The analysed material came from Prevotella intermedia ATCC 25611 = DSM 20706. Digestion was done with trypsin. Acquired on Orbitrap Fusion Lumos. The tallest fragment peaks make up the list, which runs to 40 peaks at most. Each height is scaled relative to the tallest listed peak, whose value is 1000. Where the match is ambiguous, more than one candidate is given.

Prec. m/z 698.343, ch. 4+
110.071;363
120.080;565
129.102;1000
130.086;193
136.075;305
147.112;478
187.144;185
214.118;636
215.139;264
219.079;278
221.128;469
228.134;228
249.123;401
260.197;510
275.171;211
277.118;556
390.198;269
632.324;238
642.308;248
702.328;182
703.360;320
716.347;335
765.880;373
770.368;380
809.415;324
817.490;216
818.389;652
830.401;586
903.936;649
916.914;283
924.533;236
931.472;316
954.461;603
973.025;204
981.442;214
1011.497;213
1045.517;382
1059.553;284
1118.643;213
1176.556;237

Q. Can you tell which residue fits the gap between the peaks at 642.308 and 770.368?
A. The two peaks differ by 128.060; this matches glutamine (Q), residue mass 128.059.

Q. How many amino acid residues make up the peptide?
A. It contains 23 residues.

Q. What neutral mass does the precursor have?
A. 2789.343 Da, obtained as 4 × (m/z − 1.00728).

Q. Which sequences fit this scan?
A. VNIEDAQITFEVDEQHIENYKQK
Confidence in the match: confident, 99%

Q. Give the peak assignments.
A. 110.071: H immonium, 120.080: F immonium, 129.102: y1-18, 130.086: y1-17, 136.075: Y immonium, 147.112: y1, 187.144: internal IT-28, 214.118: b2, 215.139: internal IT, 221.128: internal TF-28, 228.134: internal NI, 249.123: internal TF, 275.171: y2, 277.118: internal FE, 642.308: b6, 716.347: y11^2, 765.880: y12^2, 770.368: b7, 809.415: y6, 830.401: y13^2, 903.936: y14^2, 954.461: y15^2, 1059.553: y8
Apparently also in the isolation window: MSMNLDALEGEGK/2 at m/z 697.82, with 219.079: b2, 390.198: y4, 632.324: y6, 703.360: y7, 818.389: y8, 931.472: y9, 1045.517: y10, 1176.556: y11